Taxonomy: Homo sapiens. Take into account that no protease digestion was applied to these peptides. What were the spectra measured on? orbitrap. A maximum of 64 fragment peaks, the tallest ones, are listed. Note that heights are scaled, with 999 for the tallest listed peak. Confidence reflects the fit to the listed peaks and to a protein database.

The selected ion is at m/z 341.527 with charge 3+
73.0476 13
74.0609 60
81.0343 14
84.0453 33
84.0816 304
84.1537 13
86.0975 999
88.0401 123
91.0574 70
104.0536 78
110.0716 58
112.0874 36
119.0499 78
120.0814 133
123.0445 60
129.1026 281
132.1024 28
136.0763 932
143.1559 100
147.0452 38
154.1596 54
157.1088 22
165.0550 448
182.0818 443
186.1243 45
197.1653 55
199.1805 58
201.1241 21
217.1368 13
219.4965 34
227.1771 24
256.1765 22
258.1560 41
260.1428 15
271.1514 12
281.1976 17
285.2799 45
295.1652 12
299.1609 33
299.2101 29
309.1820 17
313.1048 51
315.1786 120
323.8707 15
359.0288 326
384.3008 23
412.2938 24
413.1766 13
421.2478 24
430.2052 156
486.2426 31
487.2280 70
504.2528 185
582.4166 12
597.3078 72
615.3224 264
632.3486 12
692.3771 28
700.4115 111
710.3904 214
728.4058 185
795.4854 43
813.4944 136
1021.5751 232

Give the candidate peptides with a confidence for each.
RTGDGKILY (0.99)

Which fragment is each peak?
182.0818 is y1 +Y | 295.1652 is y2 +L | 258.1560 is b2 +RT | 315.1786 is b3 +G | 430.2052 is b4 +D | 487.2280 is b5 +G | 615.3224 is b6 +K | 728.4058 is b7 +I | 421.2478 is b8^2+ +L | 413.1766 is b4-17 | 597.3078 is b6-18 | 299.1609 is b6-18^2+ | 710.3904 is b7-18 | 700.4115 is a7 | 186.1243 is internal GK | 199.1805 is internal IL-28 | 227.1771 is internal IL | 299.2101 is internal GKI | 412.2938 is internal GKIL | 74.0609 is immonium T | 84.0816 is immonium K-17 | 86.0975 is immonium L/I | 88.0401 is immonium D | 112.0874 is immonium R-17 | 136.0763 is immonium Y

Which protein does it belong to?
Myosin light polypeptide 6 (MYL6, P60660), residues 21 to 29.

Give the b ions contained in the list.
b2, b3, b4, b5, b6, b7 and b8.

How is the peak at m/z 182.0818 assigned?
The peak at m/z 182.0818 comes from y1, that is, the last residue (Y), charge 1+.